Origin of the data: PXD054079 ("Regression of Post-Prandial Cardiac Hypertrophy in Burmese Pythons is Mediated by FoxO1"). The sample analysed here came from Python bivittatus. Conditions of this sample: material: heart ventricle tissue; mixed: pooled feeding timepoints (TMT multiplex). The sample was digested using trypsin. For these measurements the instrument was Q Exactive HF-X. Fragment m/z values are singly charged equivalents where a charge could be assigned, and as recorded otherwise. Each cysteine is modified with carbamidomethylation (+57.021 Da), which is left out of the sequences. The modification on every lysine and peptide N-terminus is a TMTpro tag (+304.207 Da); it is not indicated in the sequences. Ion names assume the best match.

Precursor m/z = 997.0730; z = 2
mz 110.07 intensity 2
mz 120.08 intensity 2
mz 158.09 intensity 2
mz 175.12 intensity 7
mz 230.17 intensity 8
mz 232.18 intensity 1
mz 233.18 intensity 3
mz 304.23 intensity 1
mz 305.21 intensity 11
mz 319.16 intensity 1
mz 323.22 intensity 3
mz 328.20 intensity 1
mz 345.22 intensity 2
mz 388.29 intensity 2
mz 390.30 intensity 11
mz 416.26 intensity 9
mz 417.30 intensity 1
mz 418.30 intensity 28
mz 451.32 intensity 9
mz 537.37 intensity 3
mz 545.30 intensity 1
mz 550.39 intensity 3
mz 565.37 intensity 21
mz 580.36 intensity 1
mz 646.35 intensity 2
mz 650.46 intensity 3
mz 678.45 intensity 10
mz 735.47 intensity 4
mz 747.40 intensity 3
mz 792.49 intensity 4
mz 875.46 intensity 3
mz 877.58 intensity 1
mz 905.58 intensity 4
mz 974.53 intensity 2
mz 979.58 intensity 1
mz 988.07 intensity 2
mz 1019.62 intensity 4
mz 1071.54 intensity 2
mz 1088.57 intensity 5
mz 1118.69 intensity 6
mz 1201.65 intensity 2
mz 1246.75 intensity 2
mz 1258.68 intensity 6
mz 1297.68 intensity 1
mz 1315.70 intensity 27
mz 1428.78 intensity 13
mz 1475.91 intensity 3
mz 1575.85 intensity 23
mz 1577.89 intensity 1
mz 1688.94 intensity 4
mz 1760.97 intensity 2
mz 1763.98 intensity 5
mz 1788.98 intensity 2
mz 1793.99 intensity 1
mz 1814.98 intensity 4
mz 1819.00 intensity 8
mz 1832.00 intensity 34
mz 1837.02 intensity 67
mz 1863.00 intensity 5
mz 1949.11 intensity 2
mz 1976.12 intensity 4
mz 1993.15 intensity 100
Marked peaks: y1 175.12, y3 345.22, y4 416.26, y5 545.30, y6 646.35, y7 747.40, y8 875.46, y9 974.53, y10 1088.57, y11 1201.65, y12 1258.68, y13 1315.70, y14 1428.78, y15 1575.85, b1 418.30, b2 565.37, b3 678.45, b4 735.47, b5 792.49, b6 905.58, b7 1019.62, b8 1118.69, b9 1246.75, b12 1577.89, y1-NH3 158.09, y3-NH3 328.20, y10-NH3 1071.54, y13-H2O 1297.68, a1 390.30, a2 537.37, a3 650.46, a6 877.58, prec-H2O++ 988.07, prec 1993.15, imm(F) 120.08, whole tag 305.21
Candidates:
- LFIGGLNVQTTEAGLR (prob. 99%)
Modifications: only the fixed ones; Formula: C83[13C]7H150N22[15N]2O26; Calculated mass: 1992.1329 Da; Share of listed intensity explained: 65%; Bonds covered: 14 of 15; Source protein: Heterogeneous nuclear ribonucleoprotein A0 (HNRNPA0, A0A9F2Q490); Position in protein: 9-24; Protein's organism: Python bivittatus; Precursor neutral mass: 1992.131 Da; Residues whose order the peaks leave open: G14-L15